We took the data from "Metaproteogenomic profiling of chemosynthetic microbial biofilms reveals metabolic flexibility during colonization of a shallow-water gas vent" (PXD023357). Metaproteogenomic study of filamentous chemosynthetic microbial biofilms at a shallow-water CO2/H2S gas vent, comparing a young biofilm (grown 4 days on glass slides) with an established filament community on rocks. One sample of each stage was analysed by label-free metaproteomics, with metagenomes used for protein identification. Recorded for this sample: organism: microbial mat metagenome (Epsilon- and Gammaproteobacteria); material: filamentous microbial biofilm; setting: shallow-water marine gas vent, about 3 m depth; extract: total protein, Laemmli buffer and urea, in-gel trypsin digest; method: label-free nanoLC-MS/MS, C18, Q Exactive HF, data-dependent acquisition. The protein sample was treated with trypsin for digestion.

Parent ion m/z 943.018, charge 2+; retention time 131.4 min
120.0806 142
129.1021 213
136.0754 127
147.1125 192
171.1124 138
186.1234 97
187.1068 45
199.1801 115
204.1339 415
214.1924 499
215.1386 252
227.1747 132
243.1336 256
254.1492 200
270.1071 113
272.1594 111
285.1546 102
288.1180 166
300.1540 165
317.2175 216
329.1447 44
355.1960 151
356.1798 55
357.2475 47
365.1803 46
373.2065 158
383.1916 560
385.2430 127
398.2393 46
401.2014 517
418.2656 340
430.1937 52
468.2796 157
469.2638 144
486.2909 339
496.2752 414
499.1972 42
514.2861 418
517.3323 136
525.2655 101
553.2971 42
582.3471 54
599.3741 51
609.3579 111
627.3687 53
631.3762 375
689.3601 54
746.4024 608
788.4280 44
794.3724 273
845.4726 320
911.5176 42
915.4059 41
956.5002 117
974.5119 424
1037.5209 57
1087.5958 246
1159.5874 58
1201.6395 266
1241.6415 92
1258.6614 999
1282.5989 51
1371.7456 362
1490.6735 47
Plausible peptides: {"IEGTLIGNIEVN[Deamidated]NVTIGK": "likely, 75%", "IEGTLLGNIEVN[Deamidated]NVTIGK": "long shot, 20%"}
The sequence fits with Ile and with Leu.
Observed mass: 1884.021 Da
Annotated peaks, taking the likeliest candidate:
120.0806 142 unassigned
129.1021 213 y1-18
136.0754 127 unassigned
147.1125 192 y1
171.1124 138 internal IG
186.1234 97 y2-18
187.1068 45 y2-17
199.1801 115 internal LI-28
204.1339 415 y2
214.1924 499 unassigned
215.1386 252 a2
227.1747 132 internal LI
243.1336 256 b2
254.1492 200 unassigned
270.1071 113 internal EGT-18
272.1594 111 a3
285.1546 102 internal IGN
288.1180 166 internal EGT
300.1540 165 b3
317.2175 216 y3
329.1447 44 internal VN[Deamidated]N
355.1960 151 unassigned
356.1798 55 unassigned
357.2475 47 unassigned
365.1803 46 unassigned
373.2065 158 a4
383.1916 560 b4-18
385.2430 127 internal GTLI
398.2393 46 internal LIGN
401.2014 517 b4
418.2656 340 y4
430.1937 52 internal N[Deamidated]NVT
468.2796 157 unassigned
469.2638 144 unassigned
486.2909 339 a5
496.2752 414 b5-18
499.1972 42 unassigned
514.2861 418 b5
517.3323 136 y5
525.2655 101 unassigned
553.2971 42 unassigned
582.3471 54 unassigned
599.3741 51 a6
609.3579 111 b6-18
627.3687 53 b6
631.3762 375 y6
689.3601 54 unassigned
746.4024 608 y7
788.4280 44 unassigned
794.3724 273 unassigned
845.4726 320 y8
911.5176 42 b9
915.4059 41 unassigned
956.5002 117 y9-18
974.5119 424 y9
1037.5209 57 unassigned
1087.5958 246 y10
1159.5874 58 unassigned
1201.6395 266 y11
1241.6415 92 y12-17
1258.6614 999 y12
1282.5989 51 unassigned
1371.7456 362 y13
1490.6735 47 unassigned